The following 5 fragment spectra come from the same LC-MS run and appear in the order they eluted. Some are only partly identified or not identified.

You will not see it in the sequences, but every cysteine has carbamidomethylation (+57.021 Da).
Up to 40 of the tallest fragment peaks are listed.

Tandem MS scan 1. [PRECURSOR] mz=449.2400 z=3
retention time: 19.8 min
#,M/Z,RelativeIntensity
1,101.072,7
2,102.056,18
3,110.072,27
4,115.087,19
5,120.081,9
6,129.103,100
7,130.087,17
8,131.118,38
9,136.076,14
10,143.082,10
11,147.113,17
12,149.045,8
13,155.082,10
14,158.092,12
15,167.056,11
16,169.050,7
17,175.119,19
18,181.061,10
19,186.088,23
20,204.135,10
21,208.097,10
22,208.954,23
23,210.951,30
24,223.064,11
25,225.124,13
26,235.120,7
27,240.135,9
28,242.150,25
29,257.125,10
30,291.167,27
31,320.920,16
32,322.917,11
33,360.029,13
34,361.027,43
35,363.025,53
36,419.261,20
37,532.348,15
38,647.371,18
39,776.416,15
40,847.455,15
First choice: LQAANAEDIKSGK picked at isotope +1
Reliability: 65%
Close rivals: LQAAN[+0.9840]AEDIKSGK, probability 20%
Deamidation and a 13C precursor both add about 1 Da.
Fragment assignments (best match): 147.113 y1+ | 204.135 y2+ | 291.167 y3+ | 419.261 y4+ | 532.348 y5+ | 647.371 y6+ | 776.416 y7+ | 847.455 y8+ | 242.150 b2+ | 129.103 y1-H2O+ | 130.087 y1-NH3+ | 225.124 b2-NH3+ | 257.125 internal-AAN | 101.072 immonium Q | 102.056 immonium E

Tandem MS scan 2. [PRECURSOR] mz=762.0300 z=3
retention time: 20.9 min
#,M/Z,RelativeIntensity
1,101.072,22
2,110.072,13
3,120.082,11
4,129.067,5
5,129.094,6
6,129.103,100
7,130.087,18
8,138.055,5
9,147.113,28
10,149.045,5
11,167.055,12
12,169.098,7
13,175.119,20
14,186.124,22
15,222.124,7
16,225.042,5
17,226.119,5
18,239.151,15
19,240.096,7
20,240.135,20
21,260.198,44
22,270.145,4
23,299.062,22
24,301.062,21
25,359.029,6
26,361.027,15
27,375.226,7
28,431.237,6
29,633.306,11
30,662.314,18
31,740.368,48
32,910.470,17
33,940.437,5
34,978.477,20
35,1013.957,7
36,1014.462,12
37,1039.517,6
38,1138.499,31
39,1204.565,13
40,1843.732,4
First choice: KQFSSASSQQGQEEKEEDLK picked at isotope +1
Reliability: 90%
Close rivals: n/a
Fragment assignments: 147.113 y1+ | 260.198 y2+ | 375.226 y3+ | 633.306 y5+ | 1204.565 y10+ | 940.437 y17++ | 1013.957 y18++ | 129.103 y1-H2O+ | 130.087 y1-NH3+ | 239.151 b2-H2O+ | 240.135 b2-NH3+ | 101.072 immonium Q | 120.082 immonium F | 1014.462 y18++ M+1

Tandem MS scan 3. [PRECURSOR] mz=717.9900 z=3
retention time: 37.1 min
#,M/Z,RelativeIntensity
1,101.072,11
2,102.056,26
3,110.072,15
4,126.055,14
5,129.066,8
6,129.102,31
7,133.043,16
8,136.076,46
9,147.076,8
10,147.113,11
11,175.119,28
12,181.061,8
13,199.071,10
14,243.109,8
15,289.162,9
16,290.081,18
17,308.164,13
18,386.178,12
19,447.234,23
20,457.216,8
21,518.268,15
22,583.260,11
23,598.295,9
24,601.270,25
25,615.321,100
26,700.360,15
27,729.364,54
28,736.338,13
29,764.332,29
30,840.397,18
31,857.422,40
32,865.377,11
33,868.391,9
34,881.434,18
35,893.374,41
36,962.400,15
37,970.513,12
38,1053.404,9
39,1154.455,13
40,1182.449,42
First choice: RNDAGSYECEIQNPASANR
Reliability: 99%
Close rivals: n/a
Fragment assignments: 175.119 y1+ | 289.162 y2+ | 447.234 y4+ | 518.268 y5+ | 615.321 y6+ | 308.164 y6++ | 729.364 y7+ | 857.422 y8+ | 970.513 y9+ | 386.178 b3+ | 457.216 b4+ | 601.270 b6+ | 764.332 b7+ | 893.374 b8+ | 1053.404 b9+ | 1182.449 b10+ | 598.295 y6-NH3+ | 840.397 y8-NH3+ | 583.260 b6-H2O+ | 736.338 a7+ | 865.377 a8+ | 1154.455 a10+ | 129.066 internal-AG | 243.109 internal-QN | 290.081 internal-EC | 101.072 immonium Q | 102.056 immonium E | 133.043 immonium C(cam) | 136.076 immonium Y

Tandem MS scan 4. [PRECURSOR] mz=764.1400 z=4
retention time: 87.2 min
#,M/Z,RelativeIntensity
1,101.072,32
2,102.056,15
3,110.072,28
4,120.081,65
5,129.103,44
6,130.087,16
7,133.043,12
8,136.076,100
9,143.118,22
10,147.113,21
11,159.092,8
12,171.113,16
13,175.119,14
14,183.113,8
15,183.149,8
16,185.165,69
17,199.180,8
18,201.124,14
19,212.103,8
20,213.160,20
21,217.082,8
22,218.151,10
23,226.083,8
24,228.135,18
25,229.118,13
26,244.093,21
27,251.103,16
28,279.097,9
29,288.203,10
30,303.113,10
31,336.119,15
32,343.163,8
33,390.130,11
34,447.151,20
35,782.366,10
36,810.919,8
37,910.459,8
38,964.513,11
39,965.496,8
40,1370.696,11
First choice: LVQDYGLESEVAQHLAATYGDKAFEVAK picked at isotope +1
Reliability: 90%
Close rivals: n/a
Fragment assignments: 147.113 y1+ | 218.151 y2+ | 964.513 y9+ | 1370.696 y13+ | 810.919 y15++ | 910.459 y17++ | 213.160 b2+ | 129.103 y1-H2O+ | 130.087 y1-NH3+ | 201.124 y2-NH3+ | 185.165 a2+ | 143.118 internal-GL-CO | 171.113 internal-GL | 217.082 internal-ES | 228.135 internal-VQ | 229.118 internal-EV | 244.093 internal-QD | 251.103 internal-DY-CO | 279.097 internal-DY | 336.119 internal-DYG | 343.163 internal-VQD | 101.072 immonium Q | 102.056 immonium E | 110.072 immonium H | 120.081 immonium F | 136.076 immonium Y

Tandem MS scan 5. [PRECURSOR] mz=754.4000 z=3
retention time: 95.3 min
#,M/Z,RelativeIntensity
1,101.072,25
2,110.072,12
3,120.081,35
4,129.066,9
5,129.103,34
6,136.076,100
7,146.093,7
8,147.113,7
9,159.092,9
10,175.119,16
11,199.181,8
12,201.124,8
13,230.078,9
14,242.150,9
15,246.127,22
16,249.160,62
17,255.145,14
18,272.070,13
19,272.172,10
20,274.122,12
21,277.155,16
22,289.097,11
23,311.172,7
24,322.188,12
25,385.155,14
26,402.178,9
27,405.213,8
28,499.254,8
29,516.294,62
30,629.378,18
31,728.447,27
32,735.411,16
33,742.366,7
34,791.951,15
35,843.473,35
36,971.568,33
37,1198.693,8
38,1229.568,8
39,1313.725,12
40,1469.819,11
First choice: YLQCILGVDNIKDVIPFPR picked at isotope +1
Reliability: 80%
Close rivals: YLQ[+0.9840]CILGVDNIKDVIPFPR, probability 10%
Deamidation and a 13C precursor both add about 1 Da.
Fragment assignments (best match): 175.119 y1+ | 272.172 y2+ | 516.294 y4+ | 629.378 y5+ | 728.447 y6+ | 843.473 y7+ | 971.568 y8+ | 1198.693 y10+ | 1313.725 y11+ | 1469.819 y13+ | 735.411 y13++ | 791.951 y14++ | 277.155 b2+ | 405.213 b3+ | 255.145 y2-NH3+ | 249.160 a2+ | 230.078 internal-DN | 242.150 internal-LQ | 246.127 internal-CI-CO | 274.122 internal-CI | 289.097 internal-QC | 402.178 internal-LQC | 101.072 immonium Q | 120.081 immonium F | 136.076 immonium Y

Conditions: Sample: Homo sapiens. Tissue biopsy cytosolic protein fraction, digested, label-free LC-MS/MS on Q Exactive. Conditions of this sample: material: breast tumor biopsy tissue; clinical group: breast adenocarcinoma. Digest: trypsin. How were the ions fragmented? By HCD.